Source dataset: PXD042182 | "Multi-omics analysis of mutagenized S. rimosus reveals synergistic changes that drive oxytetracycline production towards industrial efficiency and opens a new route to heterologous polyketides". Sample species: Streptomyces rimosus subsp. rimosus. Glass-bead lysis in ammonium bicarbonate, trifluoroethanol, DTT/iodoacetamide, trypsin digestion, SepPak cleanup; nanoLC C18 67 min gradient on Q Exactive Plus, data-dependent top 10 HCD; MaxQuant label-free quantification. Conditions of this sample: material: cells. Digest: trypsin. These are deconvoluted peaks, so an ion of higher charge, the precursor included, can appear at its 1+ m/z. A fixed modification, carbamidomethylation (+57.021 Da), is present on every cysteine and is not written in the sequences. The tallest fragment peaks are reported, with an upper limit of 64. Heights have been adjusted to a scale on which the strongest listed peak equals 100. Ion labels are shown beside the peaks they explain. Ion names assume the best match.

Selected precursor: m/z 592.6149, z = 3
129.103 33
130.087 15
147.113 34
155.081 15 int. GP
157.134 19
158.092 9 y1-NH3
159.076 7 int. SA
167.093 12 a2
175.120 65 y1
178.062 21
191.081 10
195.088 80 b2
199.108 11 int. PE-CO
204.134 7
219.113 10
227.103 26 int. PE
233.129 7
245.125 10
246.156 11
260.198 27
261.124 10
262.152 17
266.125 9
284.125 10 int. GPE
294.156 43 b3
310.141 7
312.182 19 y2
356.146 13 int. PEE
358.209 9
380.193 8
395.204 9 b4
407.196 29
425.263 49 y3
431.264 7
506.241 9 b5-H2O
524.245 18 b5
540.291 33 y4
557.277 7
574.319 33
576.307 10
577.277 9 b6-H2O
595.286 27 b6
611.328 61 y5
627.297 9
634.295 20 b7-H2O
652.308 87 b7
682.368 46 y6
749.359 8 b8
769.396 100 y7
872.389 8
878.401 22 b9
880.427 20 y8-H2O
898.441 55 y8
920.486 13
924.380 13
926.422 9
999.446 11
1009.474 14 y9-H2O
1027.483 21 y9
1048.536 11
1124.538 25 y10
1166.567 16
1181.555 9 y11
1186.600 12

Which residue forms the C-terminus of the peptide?
Arginine (R).

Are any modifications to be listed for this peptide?
No modification to report.

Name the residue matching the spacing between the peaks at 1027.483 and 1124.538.
The distance between the peaks is 97.055, which fits the residue mass of proline (P), 97.053.

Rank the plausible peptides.
1. GHVTEAGPEESAADLHR [99%]